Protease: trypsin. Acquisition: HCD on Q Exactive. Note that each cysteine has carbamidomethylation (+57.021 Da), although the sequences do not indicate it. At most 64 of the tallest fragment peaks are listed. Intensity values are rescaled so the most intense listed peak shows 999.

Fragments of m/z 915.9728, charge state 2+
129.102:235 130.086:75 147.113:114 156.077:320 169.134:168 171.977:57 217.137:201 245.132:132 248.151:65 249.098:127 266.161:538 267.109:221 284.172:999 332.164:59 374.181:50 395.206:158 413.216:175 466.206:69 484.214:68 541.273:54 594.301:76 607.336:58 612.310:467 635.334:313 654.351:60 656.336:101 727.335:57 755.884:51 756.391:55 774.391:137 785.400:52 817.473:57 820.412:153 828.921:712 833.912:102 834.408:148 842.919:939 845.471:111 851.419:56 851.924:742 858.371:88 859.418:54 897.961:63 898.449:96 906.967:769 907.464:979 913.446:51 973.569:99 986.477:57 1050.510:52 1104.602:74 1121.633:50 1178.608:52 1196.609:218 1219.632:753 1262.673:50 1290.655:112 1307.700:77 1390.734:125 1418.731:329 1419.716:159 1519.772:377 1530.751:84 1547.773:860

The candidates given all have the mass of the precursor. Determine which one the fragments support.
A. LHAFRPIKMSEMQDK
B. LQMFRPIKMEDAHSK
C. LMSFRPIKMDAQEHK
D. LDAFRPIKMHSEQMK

It is C, LMSFRPIKMDAQEHK.

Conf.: 99%
Assignments: 129.10 y1-H2O, 130.09 y1-NH3, 147.11 y1, 217.14 a2, 245.13 b2, 249.10 int EH-H2O, 266.16 y2-H2O, 267.11 int EH, 284.17 y2, 332.16 b3, 395.21 y3-H2O, 413.22 y3, 466.21 int AQEH, 541.27 y4, 594.30 y5-H2O, 607.34 a5, 612.31 y5, 635.33 b5, 727.34 y6, 774.39 b13 2+, 785.40 y13-NH3 2+, 817.47 a7, 833.91 b14-H2O 2+, 834.41 b14-NH3 2+, 842.92 b14 2+, 845.47 b7, 858.37 y7, 906.97 prec-H2O 2+, 907.46 prec-NH3 2+, 973.57 b8, 986.48 y8, 1104.60 b9, 1178.61 y10-H2O, 1196.61 y10, 1219.63 b10, 1390.73 a12, 1418.73 b12, 1519.77 a13, 1530.75 b13-NH3, 1547.77 b13